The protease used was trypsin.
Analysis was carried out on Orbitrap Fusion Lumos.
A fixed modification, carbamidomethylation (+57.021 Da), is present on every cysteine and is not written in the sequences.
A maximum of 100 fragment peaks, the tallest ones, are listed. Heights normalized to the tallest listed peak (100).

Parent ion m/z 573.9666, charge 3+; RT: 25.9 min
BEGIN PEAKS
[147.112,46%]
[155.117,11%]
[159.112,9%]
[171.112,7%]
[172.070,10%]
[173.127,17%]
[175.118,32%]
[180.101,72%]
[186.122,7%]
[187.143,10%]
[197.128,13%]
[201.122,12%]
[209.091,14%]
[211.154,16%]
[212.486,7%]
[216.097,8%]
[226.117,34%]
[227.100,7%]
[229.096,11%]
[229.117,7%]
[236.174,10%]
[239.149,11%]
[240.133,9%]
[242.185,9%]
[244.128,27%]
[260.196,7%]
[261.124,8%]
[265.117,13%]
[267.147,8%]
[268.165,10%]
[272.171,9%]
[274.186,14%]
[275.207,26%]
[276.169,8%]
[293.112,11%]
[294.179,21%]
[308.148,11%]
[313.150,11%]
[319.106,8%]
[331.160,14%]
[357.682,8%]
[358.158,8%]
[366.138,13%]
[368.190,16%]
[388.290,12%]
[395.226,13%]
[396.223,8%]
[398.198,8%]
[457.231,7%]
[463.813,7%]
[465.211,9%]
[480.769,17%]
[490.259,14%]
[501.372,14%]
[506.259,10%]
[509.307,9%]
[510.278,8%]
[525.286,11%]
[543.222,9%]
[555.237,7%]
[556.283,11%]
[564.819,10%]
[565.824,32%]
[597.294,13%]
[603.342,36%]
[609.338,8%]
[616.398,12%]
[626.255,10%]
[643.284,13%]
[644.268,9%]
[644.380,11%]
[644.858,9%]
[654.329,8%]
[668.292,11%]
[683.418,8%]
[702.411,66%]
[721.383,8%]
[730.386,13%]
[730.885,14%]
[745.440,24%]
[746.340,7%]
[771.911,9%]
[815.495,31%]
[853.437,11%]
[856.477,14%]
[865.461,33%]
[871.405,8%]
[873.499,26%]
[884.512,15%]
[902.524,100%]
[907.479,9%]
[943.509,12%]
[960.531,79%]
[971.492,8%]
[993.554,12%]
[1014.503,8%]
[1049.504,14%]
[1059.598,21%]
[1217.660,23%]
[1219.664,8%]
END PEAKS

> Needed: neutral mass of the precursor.
M = (m/z − 1.00728) × 3 = 1718.878 Da.

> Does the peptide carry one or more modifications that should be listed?
Yes, modified as follows: oxidation on M2.

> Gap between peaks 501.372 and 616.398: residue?
A gap of 115.026 fits aspartate (D), residue mass 115.027.

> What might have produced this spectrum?
LM[+15.9949]GNAGTVSQEDLLKK
Estimated confidence: high

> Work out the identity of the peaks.
147.112 (y1); 197.128 (b2-64); 261.124 (b2); 275.207 (y2); 319.106 (int M[+15.9949]GN); 358.158 (int EDL); 368.190 (b4-64); 388.290 (y3); 480.769 (y8(2+)); 501.372 (y4); 543.222 (b6-17); 597.294 (b7-64); 609.338 (y11(2+)); 616.398 (y5); 643.284 (b7-18); 644.268 (b7-17); 644.858 (y12(2+)); 721.383 (y14-18(2+)); 730.386 (y14(2+)); 730.885 (y14(2+)+i); 745.440 (y6); 856.477 (y7-17); 873.499 (y7); 943.509 (y8-17); 960.531 (y8); 1059.598 (y9); 1217.660 (y11)

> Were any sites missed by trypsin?
1; cleavage was missed after K15.